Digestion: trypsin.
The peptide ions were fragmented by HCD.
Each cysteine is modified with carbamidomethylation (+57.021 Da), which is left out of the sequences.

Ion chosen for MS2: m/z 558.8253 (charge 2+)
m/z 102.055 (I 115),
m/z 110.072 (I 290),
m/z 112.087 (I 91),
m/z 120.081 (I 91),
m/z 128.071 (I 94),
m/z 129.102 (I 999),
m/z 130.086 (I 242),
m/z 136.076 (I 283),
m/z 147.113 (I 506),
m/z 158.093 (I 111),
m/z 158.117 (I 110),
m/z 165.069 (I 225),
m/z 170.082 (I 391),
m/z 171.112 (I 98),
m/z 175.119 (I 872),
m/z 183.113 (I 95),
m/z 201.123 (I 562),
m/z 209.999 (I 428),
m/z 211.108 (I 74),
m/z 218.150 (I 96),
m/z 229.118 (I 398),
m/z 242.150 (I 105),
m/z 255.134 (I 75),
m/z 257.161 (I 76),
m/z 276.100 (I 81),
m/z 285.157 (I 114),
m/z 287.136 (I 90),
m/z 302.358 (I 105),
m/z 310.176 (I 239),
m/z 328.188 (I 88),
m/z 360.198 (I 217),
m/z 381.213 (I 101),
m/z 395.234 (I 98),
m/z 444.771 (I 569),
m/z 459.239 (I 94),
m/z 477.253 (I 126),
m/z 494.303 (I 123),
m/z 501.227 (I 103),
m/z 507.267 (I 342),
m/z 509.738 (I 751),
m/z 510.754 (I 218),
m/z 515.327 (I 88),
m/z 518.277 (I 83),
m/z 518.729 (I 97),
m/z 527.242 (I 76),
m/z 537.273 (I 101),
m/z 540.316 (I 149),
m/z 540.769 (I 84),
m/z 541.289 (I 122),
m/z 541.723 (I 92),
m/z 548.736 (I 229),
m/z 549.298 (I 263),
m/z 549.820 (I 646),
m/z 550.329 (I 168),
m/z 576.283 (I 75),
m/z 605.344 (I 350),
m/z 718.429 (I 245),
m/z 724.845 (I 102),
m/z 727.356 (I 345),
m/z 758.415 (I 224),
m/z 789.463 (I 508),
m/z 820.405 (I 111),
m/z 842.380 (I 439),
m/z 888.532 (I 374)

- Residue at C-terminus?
  Lysine (K)

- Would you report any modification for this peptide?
  No, none.

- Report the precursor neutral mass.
  From (m/z − 1.00728) × 2 we get 1115.636 Da.

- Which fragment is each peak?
  147.113 → y(1)
218.150 → y(2)
477.253 → y(4)
605.344 → y(5)
718.429 → y(6)
789.463 → y(7)
395.234 → y(7)++
888.532 → y(8)
444.771 → y(8)++
494.303 → y(9)++
229.118 → b(2)
328.188 → b(3)
129.102 → y(1)-H2O
130.086 → y(1)-NH3
459.239 → y(4)-H2O
211.108 → b(2)-H2O
310.176 → b(3)-H2O
381.213 → b(4)-H2O
102.055 → a(1)
201.123 → a(2)
549.820 → precursor-H2O++

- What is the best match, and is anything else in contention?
  EVVAIKCVAK
Match probability: 99%

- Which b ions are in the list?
  b2 and b3.

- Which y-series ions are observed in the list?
  y1, y2, y4, y5, y6, y7, y8 and y9.

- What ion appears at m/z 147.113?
  m/z 147.113 is due to y(1), that is, the last residue (K), charge 1+.